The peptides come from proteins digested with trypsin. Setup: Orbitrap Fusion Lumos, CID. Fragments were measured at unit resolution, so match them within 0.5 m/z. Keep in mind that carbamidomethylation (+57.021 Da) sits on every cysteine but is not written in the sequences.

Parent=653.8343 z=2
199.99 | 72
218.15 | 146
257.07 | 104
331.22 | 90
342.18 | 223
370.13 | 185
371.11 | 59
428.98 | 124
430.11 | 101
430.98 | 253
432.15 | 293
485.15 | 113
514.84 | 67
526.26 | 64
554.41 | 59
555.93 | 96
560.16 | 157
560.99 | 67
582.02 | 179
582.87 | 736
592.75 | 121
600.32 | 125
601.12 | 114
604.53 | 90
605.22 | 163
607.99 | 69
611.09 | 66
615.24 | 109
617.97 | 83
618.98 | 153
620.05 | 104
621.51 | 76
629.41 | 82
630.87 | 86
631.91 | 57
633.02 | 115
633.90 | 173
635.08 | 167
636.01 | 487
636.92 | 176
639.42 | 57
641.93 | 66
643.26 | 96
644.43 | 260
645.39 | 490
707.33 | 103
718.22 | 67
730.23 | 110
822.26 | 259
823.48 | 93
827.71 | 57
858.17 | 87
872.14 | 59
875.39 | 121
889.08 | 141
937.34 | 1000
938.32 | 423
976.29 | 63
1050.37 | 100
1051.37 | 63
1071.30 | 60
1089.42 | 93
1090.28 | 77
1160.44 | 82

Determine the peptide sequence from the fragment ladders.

From precursor m/z 653.8343 and charge 2+, the neutral mass comes to 1305.654 Da.

The y-ion series, read from the C-terminus, with a start of 19.018 (water plus a proton):
y2 218.15: +199.13 = perhaps A + K/Q (order unknown)
y3 331.22: +113.07 = L/I
y4 432.15: +100.93 = T
y5 560.16: +128.01 = K/Q
y6 707.33: +147.17 = F
y7 822.26: +114.93 = D
y8 937.34: +115.08 = D
y9 1050.37: +113.03 = L/I
Delta (MH+ - last y): 256.29 = a gap consistent with K/Q + K/Q

b series, N-terminal end first, starting from the mass of a proton (1.007):
b? 257.07: +256.06 = a gap consistent with K/Q + K/Q
b? 370.13: +113.06 = L/I
b? 485.15: +115.02 = D
b? 600.32: +115.17 = D
b? 875.39: +275.07 = perhaps C(+57.02) + D, or F + K/Q, or K/Q + M(+15.99) (order unknown)
b? 976.29: +100.90 = T
b? 1089.42: +113.13 = L/I
b? 1160.44: +71.02 = A
MH+ less water exceeds the last b ion by 128.21, corresponding to K/Q

From these steps alone: (256.06 Da)LDDF(K/Q)TLA(K/Q). I and L are not distinguished.

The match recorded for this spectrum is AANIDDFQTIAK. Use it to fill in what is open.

- AAN: calculated 256.117, observed 256.06
Its calculated mass is 1305.656 Da, and the precursor gives 1305.654.

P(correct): 0.99
Matched peaks: y2 218.15 | y3 331.22 | y4 432.15 | y5 560.16 | y6 707.33 | y7 822.26 | y8 937.34 | y9 1050.37 | y10^2 582.87 | b3 257.07 | b4 370.13 | b5 485.15 | b6 600.32 | b8 875.39 | b9 976.29 | b10 1089.42 | b11 1160.44 | y2-H2O 199.99 | b6-H2O 582.02 | b7-NH3 730.23 | b8-NH3 858.17 | b10-H2O 1071.30 | a4 342.18 | b4+i 371.11 | y5+i 560.99 | y8+i 938.32 | y9+i 1051.37 | b10+i 1090.28